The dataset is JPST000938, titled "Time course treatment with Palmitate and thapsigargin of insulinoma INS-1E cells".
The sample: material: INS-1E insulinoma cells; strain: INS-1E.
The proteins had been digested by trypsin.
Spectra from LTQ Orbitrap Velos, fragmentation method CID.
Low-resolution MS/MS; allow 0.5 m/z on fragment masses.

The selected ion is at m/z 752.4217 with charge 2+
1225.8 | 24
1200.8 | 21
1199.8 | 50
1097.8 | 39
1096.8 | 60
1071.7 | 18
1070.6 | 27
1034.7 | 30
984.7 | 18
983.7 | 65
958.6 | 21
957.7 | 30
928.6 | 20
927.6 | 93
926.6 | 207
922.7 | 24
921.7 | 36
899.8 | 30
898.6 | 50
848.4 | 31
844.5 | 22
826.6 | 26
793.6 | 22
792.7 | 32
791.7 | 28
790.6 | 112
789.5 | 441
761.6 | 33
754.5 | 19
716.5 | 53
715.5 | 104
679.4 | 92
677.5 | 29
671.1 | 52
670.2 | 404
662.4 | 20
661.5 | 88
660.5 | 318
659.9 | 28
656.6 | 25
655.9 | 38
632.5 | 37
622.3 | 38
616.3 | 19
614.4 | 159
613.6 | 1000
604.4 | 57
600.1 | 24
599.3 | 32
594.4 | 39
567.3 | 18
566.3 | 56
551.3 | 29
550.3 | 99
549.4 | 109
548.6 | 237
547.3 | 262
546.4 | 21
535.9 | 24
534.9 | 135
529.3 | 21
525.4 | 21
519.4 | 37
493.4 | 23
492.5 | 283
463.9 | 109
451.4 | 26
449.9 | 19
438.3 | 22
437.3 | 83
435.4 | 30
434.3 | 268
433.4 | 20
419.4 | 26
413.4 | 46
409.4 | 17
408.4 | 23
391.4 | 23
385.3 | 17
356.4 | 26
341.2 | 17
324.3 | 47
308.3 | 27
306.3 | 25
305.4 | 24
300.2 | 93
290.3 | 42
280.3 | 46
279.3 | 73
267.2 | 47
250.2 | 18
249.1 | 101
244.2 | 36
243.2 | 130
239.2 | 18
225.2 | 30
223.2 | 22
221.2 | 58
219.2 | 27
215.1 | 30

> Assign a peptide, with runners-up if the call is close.
(+304.21)-EIIEHGIELF
Confidence: 0.99

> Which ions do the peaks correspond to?
279.3 y2 | 408.4 y3 | 434.3 b1 | 435.4 b1 13C | 463.9 b5^2+ | 492.5 b6^2+ | 519.4 a2 | 529.3 b2-18 | 547.3 b2 | 613.6 b8^2+ | 632.5 a3 | 660.5 b3 | 661.5 b3 13C | 670.2 b9^2+ | 715.5 y6 | 716.5 y6 13C | 761.6 a4 | 789.5 b4 | 790.6 b4 13C | 844.5 y7 | 898.6 a5 | 926.6 b5 | 927.6 b5 13C | 983.7 b6 | 984.7 b6 13C | 1070.6 y9 | 1071.7 y9 13C | 1096.8 b7 | 1097.8 b7 13C | 1225.8 b8

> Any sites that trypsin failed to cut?
None were missed.

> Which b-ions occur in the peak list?
b1, b2, b3, b4, b5, b6, b7, b8 and b9.

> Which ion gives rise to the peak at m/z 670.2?
Ion b9^2+ is the peak at m/z 670.2: the first 9 residues (EIIEHGIEL), charge 2+.